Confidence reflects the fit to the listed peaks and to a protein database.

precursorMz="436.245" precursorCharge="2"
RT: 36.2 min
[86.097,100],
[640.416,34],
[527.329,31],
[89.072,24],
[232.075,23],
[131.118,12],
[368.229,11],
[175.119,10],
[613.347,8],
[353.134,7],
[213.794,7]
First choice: AC(+57.02)IAAPIR
Posterior probability: 0.90
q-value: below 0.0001
Explained peaks: {"y1": 175.119, "y5": 527.329, "y6": 640.416, "b2": 232.075, "y3-NH3": 368.229, "Imm-L/I": 86.097}

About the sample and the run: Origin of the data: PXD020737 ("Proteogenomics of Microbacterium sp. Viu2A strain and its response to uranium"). The sample under study is from Microbacterium sp. Recorded for this sample: strain: Viu2A. The peptides result from digestion with trypsin. These spectra were measured on Q Exactive HF.